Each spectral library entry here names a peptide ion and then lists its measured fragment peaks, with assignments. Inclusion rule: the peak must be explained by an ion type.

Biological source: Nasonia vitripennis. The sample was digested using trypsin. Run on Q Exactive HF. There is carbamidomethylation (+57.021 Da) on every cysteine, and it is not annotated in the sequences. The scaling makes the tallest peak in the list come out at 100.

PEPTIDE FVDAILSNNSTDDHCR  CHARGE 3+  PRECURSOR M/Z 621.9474
175.119[35] <y1>;
219.149[100] <a2>;
247.143[23] <b2>;
300.154[39] <int DAI>;
335.149[11] <y2>;
362.169[22] <b3>;
472.206[24] <y3>;
587.230[14] <y4>;
603.229[28] <y10^2>;
651.261[12] <y11-NH3^2>;
659.774[30] <y11^2>;
803.299[15] <y6>;
809.351[14] <y14^2>;
890.339[20] <y7>;
1004.373[12] <y8>;
1118.430[16] <y9>;
1205.460[37] <y10>;
1318.533[15] <y11>
Conf.: very strong

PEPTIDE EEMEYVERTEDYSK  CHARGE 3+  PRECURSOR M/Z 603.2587
129.102[72] <y1-H2O>;
130.086[28] <y1-NH3>;
136.076[61] <imm(Y)>;
147.113[40] <y1>;
216.136[9] <y2-H2O>;
231.097[29] <a2>;
233.096[13] <int EM-CO>;
234.144[36] <y2>;
241.081[25] <b2-H2O>;
259.094[19] <b2>;
261.090[43] <int EM>;
372.122[30] <b3-H2O>;
379.198[7] <y3-H2O>;
397.207[57] <y3>;
449.715[9] <y7^2>;
501.166[9] <b4-H2O>;
512.239[9] <y4>;
514.236[25] <y8^2>;
563.772[56] <y9^2>;
645.303[100] <y10^2>;
700.820[27] <y11-H2O^2>;
709.824[69] <y11^2>;
775.344[49] <y12^2>
Conf.: very strong

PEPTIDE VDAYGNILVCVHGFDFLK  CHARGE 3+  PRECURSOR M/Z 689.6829
147.113[28] <y1>;
187.107[35] <a2>;
215.102[100] <b2>;
260.196[11] <y2>;
285.156[39] <int GNI>;
286.138[55] <b3>;
335.133[19] <int YGN>;
407.264[13] <y3>;
561.771[12] <y9^2>;
611.309[21] <y10^2>;
667.849[28] <y11^2>;
726.384[32] <y6>;
809.922[22] <y14^2>;
863.447[41] <y7>;
962.509[16] <y8>;
1105.526[15] <b10>;
1122.541[59] <y9>;
1221.610[51] <y10>;
1334.693[37] <y11>
Conf.: very strong

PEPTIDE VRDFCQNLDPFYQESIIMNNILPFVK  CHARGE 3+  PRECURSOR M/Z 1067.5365
228.134[9] <int NL>;
245.128[22] <int PF>;
246.180[9] <y2>;
292.127[5] <int YQ>;
344.195[11] <int PFV>;
490.302[100] <y4>;
536.248[10] <int PFYQ>;
603.384[21] <y5>;
665.293[5] <int PFYQE>;
752.326[5] <int PFYQES>;
778.361[5] <b12^2>;
806.362[8] <b6>;
830.515[5] <y7>;
920.387[5] <b7>;
944.561[25] <y8>;
998.467[9] <b16-NH3^2>;
1033.489[21] <b8>;
1075.600[37] <y9>;
1131.492[5] <b9-NH3>;
1148.515[94] <b9>;
1188.677[44] <y10>;
1301.778[7] <y11>;
1388.794[15] <y12>;
1389.796[16] <y12+i>;
1392.629[24] <b11>;
1517.818[10] <y13>;
1555.701[21] <b12>;
2012.920[8] <b16>
Conf.: very strong